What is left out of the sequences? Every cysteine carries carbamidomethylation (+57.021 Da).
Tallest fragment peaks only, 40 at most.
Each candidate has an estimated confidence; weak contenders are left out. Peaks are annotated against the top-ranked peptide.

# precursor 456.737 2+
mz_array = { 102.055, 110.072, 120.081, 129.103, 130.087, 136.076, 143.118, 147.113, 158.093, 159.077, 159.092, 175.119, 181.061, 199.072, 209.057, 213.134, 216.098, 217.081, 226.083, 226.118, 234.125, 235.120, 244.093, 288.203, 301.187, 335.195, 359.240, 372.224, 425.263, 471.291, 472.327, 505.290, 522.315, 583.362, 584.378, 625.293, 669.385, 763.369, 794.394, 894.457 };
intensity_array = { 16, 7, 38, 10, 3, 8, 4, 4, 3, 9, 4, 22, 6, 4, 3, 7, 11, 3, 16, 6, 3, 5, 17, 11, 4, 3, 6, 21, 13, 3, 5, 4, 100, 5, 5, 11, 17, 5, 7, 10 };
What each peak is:
m/z 175.119: y1
m/z 288.203: y2
m/z 425.263: y3
m/z 522.315: y4
m/z 669.385: y5
m/z 335.195: y5++
m/z 244.093: b2
m/z 158.093: y1-NH3
m/z 505.290: y4-NH3
m/z 226.083: b2-H2O
m/z 102.055: a1
m/z 216.098: a2
m/z 235.120: int(PH)
m/z 110.072: Imm-H
m/z 120.081: Imm-F
Top candidate: ENFPHLR, 99%
Theoretical neutral mass: 911.4613 Da
Bond coverage: 5 of 6
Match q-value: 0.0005
Protein match: GRAM domain-containing protein (Tb09.160.5200, Q38EN1)
Organism: Trypanosoma brucei
Observed mass: 911.459 Da
Stretches of unproven order: E1-N2

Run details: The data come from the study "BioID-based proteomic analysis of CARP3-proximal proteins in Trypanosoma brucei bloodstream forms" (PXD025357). Source species: Trypanosoma brucei. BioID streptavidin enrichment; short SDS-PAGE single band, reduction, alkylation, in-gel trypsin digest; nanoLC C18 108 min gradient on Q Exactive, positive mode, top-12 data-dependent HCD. Sample conditions: material: cells; time: bloodstream form. Digestion: trypsin. Spectra were acquired on Q Exactive. Fragment peaks have been charge-reduced to 1+ wherever their charge could be determined.